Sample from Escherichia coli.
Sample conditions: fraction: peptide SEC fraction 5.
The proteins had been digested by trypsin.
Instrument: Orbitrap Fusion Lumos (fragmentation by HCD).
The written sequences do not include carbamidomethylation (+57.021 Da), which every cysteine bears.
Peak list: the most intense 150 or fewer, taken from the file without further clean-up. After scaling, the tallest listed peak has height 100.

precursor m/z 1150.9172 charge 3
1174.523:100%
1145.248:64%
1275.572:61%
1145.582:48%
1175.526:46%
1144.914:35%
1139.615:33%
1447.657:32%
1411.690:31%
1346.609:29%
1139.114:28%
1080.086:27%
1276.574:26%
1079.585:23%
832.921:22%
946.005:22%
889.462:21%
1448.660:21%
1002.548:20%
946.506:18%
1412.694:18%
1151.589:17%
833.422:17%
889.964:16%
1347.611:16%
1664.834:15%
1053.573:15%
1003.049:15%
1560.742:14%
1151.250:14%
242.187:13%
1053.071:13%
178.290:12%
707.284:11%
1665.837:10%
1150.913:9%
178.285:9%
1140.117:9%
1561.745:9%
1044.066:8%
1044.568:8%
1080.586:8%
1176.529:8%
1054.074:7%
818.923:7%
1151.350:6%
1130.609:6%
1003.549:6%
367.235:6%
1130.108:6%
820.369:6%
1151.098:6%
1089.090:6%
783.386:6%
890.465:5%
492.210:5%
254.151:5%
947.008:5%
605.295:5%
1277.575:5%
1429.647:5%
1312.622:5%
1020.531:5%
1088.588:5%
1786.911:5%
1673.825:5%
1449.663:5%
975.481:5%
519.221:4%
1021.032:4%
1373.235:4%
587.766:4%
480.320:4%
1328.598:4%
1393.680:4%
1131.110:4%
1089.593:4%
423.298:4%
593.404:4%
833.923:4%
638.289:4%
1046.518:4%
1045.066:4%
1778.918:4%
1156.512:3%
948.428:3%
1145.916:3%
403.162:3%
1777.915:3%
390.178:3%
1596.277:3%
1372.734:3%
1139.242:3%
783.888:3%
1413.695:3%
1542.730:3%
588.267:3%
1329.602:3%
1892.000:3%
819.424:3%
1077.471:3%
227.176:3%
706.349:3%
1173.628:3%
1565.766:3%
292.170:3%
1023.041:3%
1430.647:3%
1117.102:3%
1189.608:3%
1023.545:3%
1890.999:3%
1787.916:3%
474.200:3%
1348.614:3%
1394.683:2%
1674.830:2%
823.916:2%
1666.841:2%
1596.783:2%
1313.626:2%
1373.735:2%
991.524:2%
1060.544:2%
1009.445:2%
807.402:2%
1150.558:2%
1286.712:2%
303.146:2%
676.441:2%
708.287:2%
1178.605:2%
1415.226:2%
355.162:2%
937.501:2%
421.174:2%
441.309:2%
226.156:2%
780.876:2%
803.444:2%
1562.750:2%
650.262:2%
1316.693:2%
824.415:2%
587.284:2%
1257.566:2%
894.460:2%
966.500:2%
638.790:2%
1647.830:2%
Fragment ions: 303.15 [y2] | 390.18 [y3] | 519.22 [y4] | 650.26 [y5] | 707.28 [y6] | 820.37 [y7] | 948.43 [y8] | 1077.47 [y9] | 1174.52 [y10] | 587.77 [y10(2+)] | 1275.57 [y11] | 638.29 [y11(2+)] | 1346.61 [y12] | 1447.66 [y13] | 1560.74 [y14] | 780.88 [y14(2+)] | 1673.83 [y15] | 1786.91 [y16] | 1020.53 [y19(2+)] | 421.17 [b3] | 492.21 [b4] | 605.30 [b5] | 975.48 [b8] | 1046.52 [b9] | 1312.62 [b11] | 1411.69 [b12] | 706.35 [b12(2+)] | 1565.77 [b14] | 783.39 [b14(2+)] | 1664.83 [b15] | 832.92 [b15(2+)] | 1777.92 [b16] | 889.46 [b16(2+)] | 1891.00 [b17] | 946.01 [b17(2+)] | 1002.55 [b18(2+)] | 1053.07 [b19(2+)] | 1088.59 [b20(2+)] | 1139.11 [b21(2+)] | 1372.73 [b25(2+)] | 1156.51 [y10-H2O] | 1257.57 [y11-H2O] | 1328.60 [y12-H2O] | 1429.65 [y13-H2O] | 1542.73 [y14-H2O] | 403.16 [b3-H2O] | 474.20 [b4-H2O] | 587.28 [b5-H2O] | 1393.68 [b12-H2O] | 823.92 [b15-H2O(2+)] | 1044.07 [b19-H2O(2+)] | 1079.59 [b20-H2O(2+)] | 1130.11 [b21-H2O(2+)] | 1144.91 [p-H2O(3+)] | 1150.91 [p(3+)] | 227.18 [int(LL)] | 254.15 [int(VPG)] | 355.16 [int(PEQ)] | 367.24 [int(PGVL)] | 441.31 [int(LLLT)] | 480.32 [int(PGVLL)] | 593.40 [int(PGVLLL)] | 588.27 [y10(2+)+i] | 638.79 [y11(2+)+i] | 708.29 [y6+i] | 783.89 [b14(2+)+i] | 824.42 [b15-H2O(2+)+i] | 833.42 [b15(2+)+i] | 833.92 [b15(2+)+2i] | 889.96 [b16(2+)+i] | 890.47 [b16(2+)+2i] | 946.51 [b17(2+)+i] | 947.01 [b17(2+)+2i] | 1003.05 [b18(2+)+i] | 1003.55 [b18(2+)+2i] | 1021.03 [y19(2+)+i] | 1044.57 [b19-H2O(2+)+i] | 1045.07 [b19-H2O(2+)+2i] | 1053.57 [b19(2+)+i] | 1054.07 [b19(2+)+2i] | 1080.09 [b20-H2O(2+)+i] | 1080.59 [b20-H2O(2+)+2i] | 1089.09 [b20(2+)+i] | 1089.59 [b20(2+)+2i] | 1130.61 [b21-H2O(2+)+i] | 1131.11 [b21-H2O(2+)+2i] | 1139.62 [b21(2+)+i] | 1140.12 [b21(2+)+2i] | 1145.25 [p-H2O(3+)+i] | 1145.58 [p-H2O(3+)+2i] | 1145.92 [p-H2O(3+)+3i] | 1151.25 [p(3+)+i] | 1151.59 [p(3+)+2i] | 1175.53 [y10+i] | 1176.53 [y10+2i] | 1276.57 [y11+i] | 1277.58 [y11+2i] | 1313.63 [b11+i] | 1329.60 [y12-H2O+i] | 1347.61 [y12+i] | 1348.61 [y12+2i] | 1373.24 [b25(2+)+i] | 1373.74 [b25(2+)+2i] | 1394.68 [b12-H2O+i] | 1412.69 [b12+i] | 1413.70 [b12+2i] | 1430.65 [y13-H2O+i] | 1448.66 [y13+i] | 1449.66 [y13+2i] | 1561.75 [y14+i] | 1562.75 [y14+2i] | 1665.84 [b15+i] | 1666.84 [b15+2i] | 1674.83 [y15+i] | 1778.92 [b16+i] | 1787.92 [y16+i] | 1892.00 [b17+i]
Top candidate: EYQAIEQLAEHVPGVLLLTATPEQLGMESHF
Chance of being right: 99%
Modifications: none | Calculated monoisotopic mass: 3449.7177 Da | Error: +3.5 ppm | Bonds covered: 23 of 30 | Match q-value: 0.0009 | Termini: one end was not made by the enzyme | Order taken from the database: E1-Q3, E6-L8, E10-H11, P13-G14, H30-F31